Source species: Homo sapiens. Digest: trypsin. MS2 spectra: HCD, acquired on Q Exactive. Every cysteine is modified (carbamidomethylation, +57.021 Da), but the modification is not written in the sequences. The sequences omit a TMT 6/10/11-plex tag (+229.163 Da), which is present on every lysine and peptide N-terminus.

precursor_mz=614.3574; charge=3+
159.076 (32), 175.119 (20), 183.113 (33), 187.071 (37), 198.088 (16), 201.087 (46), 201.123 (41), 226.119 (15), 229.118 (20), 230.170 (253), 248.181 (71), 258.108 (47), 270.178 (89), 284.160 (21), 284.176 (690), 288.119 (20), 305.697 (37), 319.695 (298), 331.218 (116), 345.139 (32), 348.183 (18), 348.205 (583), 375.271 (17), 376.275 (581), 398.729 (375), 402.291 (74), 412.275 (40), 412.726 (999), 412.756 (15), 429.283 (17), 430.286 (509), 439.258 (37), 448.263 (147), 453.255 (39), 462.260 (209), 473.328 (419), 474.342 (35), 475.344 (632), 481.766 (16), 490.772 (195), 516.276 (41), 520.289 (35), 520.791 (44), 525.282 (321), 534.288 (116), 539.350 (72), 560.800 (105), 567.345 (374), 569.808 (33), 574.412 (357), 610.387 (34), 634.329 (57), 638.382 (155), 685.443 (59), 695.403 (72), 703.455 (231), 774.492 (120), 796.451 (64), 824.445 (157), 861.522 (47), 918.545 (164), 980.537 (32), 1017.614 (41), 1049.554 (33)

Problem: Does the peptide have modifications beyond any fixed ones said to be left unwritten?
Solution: None to report.

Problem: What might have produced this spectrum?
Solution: TVHAGEVGSAEVVK - confident, 99%

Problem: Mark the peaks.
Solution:
y1 376.275
y2 475.344
y3 574.412
y4 703.455
y5 774.492
y6 861.522
y7 918.545
y8 1017.614
b1 331.218
b2 430.286
b3 567.345
b3(2+) 284.176
b4 638.382
b4(2+) 319.695
b5 695.403
b5(2+) 348.205
b6 824.445
b6(2+) 412.726
b7(2+) 462.260
b8 980.537
b8(2+) 490.772
b9(2+) 534.288
b10(2+) 569.808
b11(2+) 634.329
y4-H2O 685.443
b2-H2O 412.275
b7-H2O(2+) 453.255
b8-H2O(2+) 481.766
b9-H2O 1049.554
b9-H2O(2+) 525.282
b10-H2O(2+) 560.800
a2 402.291
a3 539.350
a4 610.387
a6 796.451
internal-SA 159.076
internal-GE 187.071
internal-AE 201.087
internal-EV-CO 201.123
internal-EV 229.118
internal-AGE 258.108
internal-SAE 288.119
internal-GSAE 345.139
tag ion 230.170

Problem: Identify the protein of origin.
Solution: Adenosine deaminase (ADA, P00813), residues 212 to 225.

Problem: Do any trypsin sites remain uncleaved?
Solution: Count: 0.